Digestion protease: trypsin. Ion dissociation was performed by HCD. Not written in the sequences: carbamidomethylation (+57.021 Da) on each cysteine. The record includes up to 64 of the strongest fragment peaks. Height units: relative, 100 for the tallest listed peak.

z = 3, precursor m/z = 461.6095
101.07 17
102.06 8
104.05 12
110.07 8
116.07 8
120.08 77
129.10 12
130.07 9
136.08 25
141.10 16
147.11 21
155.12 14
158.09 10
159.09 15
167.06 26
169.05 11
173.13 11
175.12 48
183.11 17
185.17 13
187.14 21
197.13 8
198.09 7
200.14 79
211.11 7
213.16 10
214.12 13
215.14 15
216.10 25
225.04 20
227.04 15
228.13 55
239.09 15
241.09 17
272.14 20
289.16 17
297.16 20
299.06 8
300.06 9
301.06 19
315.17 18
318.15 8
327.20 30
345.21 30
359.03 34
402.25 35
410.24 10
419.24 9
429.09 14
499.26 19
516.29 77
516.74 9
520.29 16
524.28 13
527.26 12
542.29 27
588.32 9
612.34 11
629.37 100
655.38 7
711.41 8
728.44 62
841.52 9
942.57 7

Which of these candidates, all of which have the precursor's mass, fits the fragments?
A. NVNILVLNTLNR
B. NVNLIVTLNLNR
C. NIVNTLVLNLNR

Candidate C.

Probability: 99%
Peak identities: 175.12 (y1), 289.16 (y2), 402.25 (y3), 516.29 (y4), 629.37 (y5), 728.44 (y6), 841.52 (y7), 942.57 (y8), 228.13 (b2), 327.20 (b3), 542.29 (b5), 655.38 (b6), 158.09 (y1-NH3), 272.14 (y2-NH3), 499.26 (y4-NH3), 612.34 (y5-NH3), 711.41 (y6-NH3), 211.11 (b2-NH3), 524.28 (b5-H2O), 200.14 (a2), 185.17 (int(IV-CO)), 187.14 (int(TL-CO)), 197.13 (int(TL-H2O)), 198.09 (int(NT-H2O)), 213.16 (int(IV)), 214.12 (int(VN)), 215.14 (int(TL)), 216.10 (int(NT)), 297.16 (int(VNT-H2O)), 315.17 (int(VNT))